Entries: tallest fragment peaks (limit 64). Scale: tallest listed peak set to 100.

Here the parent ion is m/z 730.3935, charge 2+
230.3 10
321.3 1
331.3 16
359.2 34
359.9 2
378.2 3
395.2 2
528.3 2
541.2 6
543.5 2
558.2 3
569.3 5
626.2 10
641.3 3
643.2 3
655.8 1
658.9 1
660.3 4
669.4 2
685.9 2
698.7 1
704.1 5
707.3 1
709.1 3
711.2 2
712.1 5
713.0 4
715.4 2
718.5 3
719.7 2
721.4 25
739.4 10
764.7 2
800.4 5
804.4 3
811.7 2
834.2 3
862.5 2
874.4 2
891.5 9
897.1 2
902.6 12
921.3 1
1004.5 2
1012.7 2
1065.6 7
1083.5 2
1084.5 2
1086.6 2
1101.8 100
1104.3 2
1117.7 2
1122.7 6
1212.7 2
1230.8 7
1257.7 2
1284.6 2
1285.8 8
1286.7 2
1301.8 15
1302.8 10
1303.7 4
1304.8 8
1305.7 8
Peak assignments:
* 331.3 = a1
* 359.2 = b1
* 378.2 = y3-NH3
* 558.2 = y4
* 569.3 = b3
* 626.2 = b4
* 739.4 = b5
* 891.5 = y7
* 902.6 = b6
* 1065.6 = b7
* 1101.8 = y9
* 1122.7 = b8
* 1285.8 = b9
* 1286.7 = b9 isotope
Likeliest peptide: (+229.16)-EPLGIYYGYR 99%
Molecular formula: C67[13C]4H103N14[15N]O18
Precursor error: +1.0 ppm
Bond coverage: 8 of 9
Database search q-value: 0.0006
Taxon: Paratrimastix pyriformis
Observed mass: 1458.772 Da
Stretches of unproven order: P2-L3

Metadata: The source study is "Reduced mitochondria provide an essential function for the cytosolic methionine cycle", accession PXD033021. The sample originates from Paratrimastix pyriformis. Recorded for this sample: material: cells; tmt channels: differential centrifugation subcellular fractions (LOPIT). Proteolysis: trypsin. The mass spectrometer used was Orbitrap Fusion, with CID as the fragmentation method. Expect fragment mass errors of up to 0.5 m/z.